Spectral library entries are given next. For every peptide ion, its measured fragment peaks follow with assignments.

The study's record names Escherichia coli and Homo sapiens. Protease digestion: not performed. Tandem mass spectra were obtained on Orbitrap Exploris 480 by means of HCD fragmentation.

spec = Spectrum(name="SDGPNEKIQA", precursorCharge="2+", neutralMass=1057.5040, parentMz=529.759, ms2=[(110.071, 0.53), (115.050, 0.07), (115.086, 0.08), (120.081, 0.27), (127.087, 0.22, "internal GP-CO"), (129.102, 1.00), (131.082, 0.08), (134.994, 0.08), (136.076, 0.15), (155.081, 0.21, "internal GP"), (157.061, 0.32), (173.092, 0.18), (175.072, 0.29, "a2"), (185.092, 0.10), (195.113, 0.11), (200.103, 0.42, "y2-H2O"), (201.087, 0.65, "y2-NH3"), (203.066, 0.54, "b2"), (207.113, 0.15), (212.103, 0.11, "internal PN"), (214.053, 0.17), (218.114, 0.25, "y2"), (221.128, 0.12), (240.135, 0.10), (242.150, 0.09, "internal IQ"), (242.997, 0.10), (249.091, 0.37), (255.001, 0.14), (260.088, 0.15, "b3"), (261.008, 0.07), (348.156, 0.09), (348.989, 0.22), (391.706, 0.15, "y7-NH3++"), (398.158, 0.11), (400.219, 0.51, "y7++"), (420.216, 0.12, "y8-NH3++"), (428.731, 0.10, "y8++"), (454.157, 0.07, "b5-NH3"), (459.295, 0.17, "y4"), (469.239, 0.09, "internal PNEK"), (485.273, 0.10, "internal NEKI"), (493.774, 0.10), (499.300, 0.08), (526.260, 0.14), (565.190, 0.11), (582.216, 0.16, "b6-H2O"), (582.326, 0.12, "internal PNEKI"), (583.206, 0.11, "b6-NH3"), (588.338, 0.19, "y5"), (600.224, 0.15, "b6"), (621.340, 0.11), (637.293, 0.10), (639.346, 0.36), (685.350, 0.12, "y6-NH3"), (702.379, 0.34, "y6"), (710.316, 0.10, "b7-H2O"), (728.315, 0.18, "b7"), (754.371, 0.09), (767.406, 0.13), (799.433, 0.15, "y7"), (806.369, 0.08), (823.394, 0.31, "b8-H2O"), (841.405, 0.43, "b8"), (856.456, 0.21, "y8")])
Assignment confidence: high, 99%

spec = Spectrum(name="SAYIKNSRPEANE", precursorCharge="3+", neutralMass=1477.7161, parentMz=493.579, ms2=[(110.071, 0.25), (129.102, 0.84), (130.050, 0.28, "y1-H2O"), (131.081, 1.00, "a2"), (136.076, 0.91, "imm Y"), (148.060, 0.47, "y1"), (159.076, 0.43, "b2"), (159.113, 0.15), (203.067, 0.07), (207.113, 0.08, "internal AY-CO"), (221.076, 0.12), (227.104, 0.08, "internal PE"), (235.108, 0.07, "internal AY"), (242.185, 0.11, "internal IK"), (245.077, 0.08, "y2-NH3"), (249.160, 0.46, "internal YI-CO"), (277.119, 0.09), (277.156, 0.08, "internal YI"), (294.182, 0.07), (322.140, 0.56, "b3"), (449.235, 0.08), (460.754, 0.09, "b8++"), (487.915, 0.15), (490.692, 0.11), (490.892, 0.10), (491.238, 0.10), (505.237, 0.10), (514.242, 0.13, "y9-NH3++"), (522.232, 0.08), (530.283, 0.08), (540.239, 0.09), (570.788, 0.08, "y10-NH3++"), (573.799, 0.26, "b10++"), (584.286, 0.08), (587.306, 0.12), (587.798, 0.12), (595.322, 0.20), (609.317, 0.19, "b11++"), (629.314, 0.18), (643.304, 0.16), (643.812, 0.16), (652.317, 0.22, "y11-NH3++"), (655.312, 0.10), (657.827, 0.10, "b12-NH3++"), (658.319, 0.10), (664.837, 0.07), (666.339, 0.26, "b12++"), (666.833, 0.66), (675.831, 0.28), (712.376, 0.10), (769.359, 0.18), (770.350, 0.15), (783.415, 0.14), (853.378, 0.14), (854.394, 0.07), (880.433, 0.07), (881.380, 0.14), (897.456, 0.31), (898.447, 0.34), (899.391, 0.22, "y8-NH3"), (981.464, 0.10), (1009.475, 0.14), (1010.515, 0.15), (1027.476, 0.18, "y9-NH3")])
Assignment confidence: high, 99%